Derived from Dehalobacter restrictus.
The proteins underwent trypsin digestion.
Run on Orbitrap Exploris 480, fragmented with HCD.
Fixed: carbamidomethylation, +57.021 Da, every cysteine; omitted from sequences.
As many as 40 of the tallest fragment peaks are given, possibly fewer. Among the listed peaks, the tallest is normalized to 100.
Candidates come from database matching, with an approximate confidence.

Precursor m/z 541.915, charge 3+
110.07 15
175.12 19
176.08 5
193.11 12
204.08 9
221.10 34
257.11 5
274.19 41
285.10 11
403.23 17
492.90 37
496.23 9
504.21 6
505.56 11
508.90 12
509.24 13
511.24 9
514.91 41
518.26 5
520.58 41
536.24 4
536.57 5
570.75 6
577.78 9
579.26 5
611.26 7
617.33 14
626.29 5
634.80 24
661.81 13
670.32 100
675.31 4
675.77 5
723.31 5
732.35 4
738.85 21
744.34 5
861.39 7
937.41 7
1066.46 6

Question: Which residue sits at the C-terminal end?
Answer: R = arginine.

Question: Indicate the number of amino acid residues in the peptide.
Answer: It has 13 residues.

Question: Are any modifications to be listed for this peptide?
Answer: Yep: oxidation on M1.

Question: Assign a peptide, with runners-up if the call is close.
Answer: M[Oxidation]HANHREDVDEVR 0.99

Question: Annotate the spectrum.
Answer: 175.12: y1, 274.19: y2, 403.23: y3, 518.26: y4, 617.33: y5, 732.35: y6, 861.39: y7, 577.78: y9²⁺, 634.80: y10²⁺, 670.32: y11²⁺, 738.85: y12²⁺, 492.90: y12³⁺, 285.10: b2, 504.21: b8²⁺, 611.26: b10²⁺, 626.29: y10-NH3²⁺, 661.81: y11-NH3²⁺, 221.10: b2-CH4SO, 257.11: a2, 520.58: parent-CH4SO³⁺, 536.24: parent-NH3³⁺, 110.07: Imm-H, 536.57: parent-NH3³⁺+i